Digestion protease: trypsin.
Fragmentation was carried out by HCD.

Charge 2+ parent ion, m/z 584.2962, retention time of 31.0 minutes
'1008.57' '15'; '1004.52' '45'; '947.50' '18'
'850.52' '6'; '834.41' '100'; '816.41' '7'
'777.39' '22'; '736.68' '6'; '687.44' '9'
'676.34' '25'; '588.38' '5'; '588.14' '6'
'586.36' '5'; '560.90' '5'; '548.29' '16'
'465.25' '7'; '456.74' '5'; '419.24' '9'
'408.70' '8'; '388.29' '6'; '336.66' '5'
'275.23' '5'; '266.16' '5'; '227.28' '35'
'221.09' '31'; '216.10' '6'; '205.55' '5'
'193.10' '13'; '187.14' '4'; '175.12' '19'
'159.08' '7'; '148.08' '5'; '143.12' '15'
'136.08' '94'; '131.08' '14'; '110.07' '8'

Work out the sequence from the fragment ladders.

Neutral mass 1166.578 Da (precursor m/z 584.2962, 2+).

y ladder from the C-terminus, baseline water + proton = 19.018:
y1 175.12: +156.10 = R
y3 419.24: +244.12 = a gap consistent with F + P, or L/I + M
y4 548.29: +129.05 = E
y5 676.34: +128.05 = Q
y6 777.39: +101.05 = T
y7 834.41: +57.02 = G
y8 947.50: +113.09 = L/I
y9 1004.52: +57.02 = G
MH+ minus the last y ion: 163.07 = Y

The steps fix YGLGTQE[244.12 Da]R, where a mass stands for residues that they leave open. Leu and Ile weigh the same, so both are written L.

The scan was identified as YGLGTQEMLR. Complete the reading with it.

Gap 244.12 -> ML (244.125)
The whole peptide comes to 1166.575 Da, against 1166.578 measured.

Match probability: 99%
Assigned peaks:
834.41 y7
136.08 imm. Y
1004.52 y9
221.09 b2
676.34 y5
777.39 y6
175.12 y1
947.50 y8
548.29 y4
131.08 internal GT-CO
193.10 a2
419.24 y3
408.70 y7-H2O^2
159.08 internal GT
465.25 y8-H2O^2
816.41 y7-H2O